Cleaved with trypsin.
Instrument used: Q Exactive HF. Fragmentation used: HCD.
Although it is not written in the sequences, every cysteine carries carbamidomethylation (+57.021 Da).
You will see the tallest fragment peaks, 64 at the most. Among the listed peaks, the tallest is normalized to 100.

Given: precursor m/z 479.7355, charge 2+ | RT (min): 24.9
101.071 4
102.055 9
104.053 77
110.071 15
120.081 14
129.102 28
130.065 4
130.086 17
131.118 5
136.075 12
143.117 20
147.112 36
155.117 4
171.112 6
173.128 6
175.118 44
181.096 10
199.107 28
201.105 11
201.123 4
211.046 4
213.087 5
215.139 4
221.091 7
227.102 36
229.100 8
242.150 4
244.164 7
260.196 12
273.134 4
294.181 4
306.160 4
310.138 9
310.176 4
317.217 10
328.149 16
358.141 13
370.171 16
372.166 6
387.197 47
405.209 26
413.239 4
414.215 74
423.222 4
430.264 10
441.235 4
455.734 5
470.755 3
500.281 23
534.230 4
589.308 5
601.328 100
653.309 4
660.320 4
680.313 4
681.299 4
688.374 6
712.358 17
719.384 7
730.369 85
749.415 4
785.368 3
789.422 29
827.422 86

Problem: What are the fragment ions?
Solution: 102.055 (immonium E), 104.053 (immonium M), 175.118 (y(1)), 199.107 (internal-PE-CO), 201.105 (a(2)), 213.087 (internal-PD), 215.139 (internal-TL), 227.102 (internal-PE), 229.100 (b(2)), 310.138 (internal-PET-H2O), 328.149 (internal-PET), 358.141 (b(3)), 370.171 (y(3)-NH3), 387.197 (y(3)), 405.209 (y(7)-H2O++), 414.215 (y(7)++), 441.235 (internal-PETL), 500.281 (y(4)), 601.328 (y(5)), 653.309 (internal-PETLPD), 712.358 (y(6)-H2O), 730.369 (y(6)), 827.422 (y(7))

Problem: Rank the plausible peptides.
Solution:
#1 MPETLPDR (almost certain)

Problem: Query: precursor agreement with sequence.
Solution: Referenced to the computed m/z of 479.7368, the error is -2.6 ppm.

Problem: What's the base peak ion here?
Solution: m/z 601.328 is identified as y(5), representing the last 5 residues (TLPDR), charge 1+.